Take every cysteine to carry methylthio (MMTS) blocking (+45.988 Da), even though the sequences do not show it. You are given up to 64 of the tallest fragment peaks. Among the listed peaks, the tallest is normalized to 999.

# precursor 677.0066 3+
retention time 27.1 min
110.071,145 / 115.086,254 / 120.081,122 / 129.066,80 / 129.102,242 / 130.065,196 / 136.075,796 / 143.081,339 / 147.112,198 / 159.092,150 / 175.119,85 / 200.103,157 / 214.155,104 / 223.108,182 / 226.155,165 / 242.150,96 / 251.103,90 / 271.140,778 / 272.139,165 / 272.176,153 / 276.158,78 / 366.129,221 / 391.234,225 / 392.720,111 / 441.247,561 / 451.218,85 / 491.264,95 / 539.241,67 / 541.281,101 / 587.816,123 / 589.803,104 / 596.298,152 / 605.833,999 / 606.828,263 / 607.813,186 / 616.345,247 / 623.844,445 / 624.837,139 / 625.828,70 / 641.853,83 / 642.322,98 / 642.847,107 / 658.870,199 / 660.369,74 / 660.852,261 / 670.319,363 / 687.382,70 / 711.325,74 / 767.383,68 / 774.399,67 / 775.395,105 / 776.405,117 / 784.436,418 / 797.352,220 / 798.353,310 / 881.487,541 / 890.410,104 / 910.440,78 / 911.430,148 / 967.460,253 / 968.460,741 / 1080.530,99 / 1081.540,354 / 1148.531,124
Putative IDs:
1) YSDIPKEWEPPAPQPFK - 0.99
Modified residues: none
Calculated mass: 2027.9993 Da
Precursor error: -0.6 ppm
Matched intensity: 36%
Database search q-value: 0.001
Observed mass: 2027.998 Da
Assignments: imm(F) at 120.08, y1-H2O+ at 129.10, imm(Y) at 136.08, y1+ at 147.11, imm(W) at 159.09, a2+ at 223.11, b2+ at 251.10, b3+ at 366.13, y3+ at 391.23, y7++ at 392.72, y8++ at 441.25, internal-PPAPQ at 491.26, y10-H2O++ at 589.80, y5+ at 616.35, internal-PKEWE at 670.32, y6+ at 687.38, y13-NH3++ at 767.38, y7+ at 784.44, y8+ at 881.49, b9+ at 1148.53
Further peaks fit a co-eluting peptide: AAQLGLSTACIEK, 2+, precursor 675.84. Ions: b2+ at 143.08, b3+ at 271.14, y7+ at 797.35, y8+ at 910.44, y9+ at 967.46

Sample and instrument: The proteins had been digested by trypsin. The peptide ions were fragmented by HCD; the mass spectrometer was Orbitrap Exploris 480.